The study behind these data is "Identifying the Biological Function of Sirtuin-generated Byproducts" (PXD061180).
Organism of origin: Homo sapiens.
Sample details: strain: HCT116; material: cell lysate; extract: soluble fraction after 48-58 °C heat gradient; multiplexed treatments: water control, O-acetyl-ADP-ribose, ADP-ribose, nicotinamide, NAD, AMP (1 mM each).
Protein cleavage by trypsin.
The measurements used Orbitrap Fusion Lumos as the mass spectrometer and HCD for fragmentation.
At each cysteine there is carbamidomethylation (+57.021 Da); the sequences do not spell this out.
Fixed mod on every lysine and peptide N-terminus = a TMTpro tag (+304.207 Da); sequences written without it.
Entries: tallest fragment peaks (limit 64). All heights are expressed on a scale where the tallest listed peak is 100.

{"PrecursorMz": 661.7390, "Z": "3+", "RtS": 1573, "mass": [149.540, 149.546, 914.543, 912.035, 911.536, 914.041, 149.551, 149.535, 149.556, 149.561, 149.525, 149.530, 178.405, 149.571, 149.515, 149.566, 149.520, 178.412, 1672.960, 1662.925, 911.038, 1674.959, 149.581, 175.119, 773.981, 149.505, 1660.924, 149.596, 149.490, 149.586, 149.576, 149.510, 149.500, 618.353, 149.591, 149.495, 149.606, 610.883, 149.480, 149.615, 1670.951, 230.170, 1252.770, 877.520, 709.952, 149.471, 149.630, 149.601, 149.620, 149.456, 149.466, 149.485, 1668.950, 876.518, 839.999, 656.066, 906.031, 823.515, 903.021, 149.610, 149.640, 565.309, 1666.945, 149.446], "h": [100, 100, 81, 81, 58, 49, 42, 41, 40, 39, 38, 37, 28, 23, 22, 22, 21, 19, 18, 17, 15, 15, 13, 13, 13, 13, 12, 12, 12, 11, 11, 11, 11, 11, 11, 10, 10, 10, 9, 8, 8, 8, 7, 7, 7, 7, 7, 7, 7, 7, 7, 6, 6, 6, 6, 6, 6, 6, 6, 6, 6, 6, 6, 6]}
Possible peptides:
  GQQIGKVVQVYR (90%)
Modifications: only the fixed ones
Elemental formula: C77[13C]14H153N21[15N]4O23
Precursor mass error: +1.5 ppm
Cleavages seen: 7 of 11
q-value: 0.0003
Observed mass: 1982.195 Da
Residues the ladder does not order: G1-Q3, G5-K6
Peaks accounted for: y1 = 175.119, y4 = 565.309, b6++ = 610.883, b3 = 618.353, p-NH3+++ = 656.066, b8++ = 709.952, b9++ = 773.981, b10++ = 823.515, y8 = 1252.770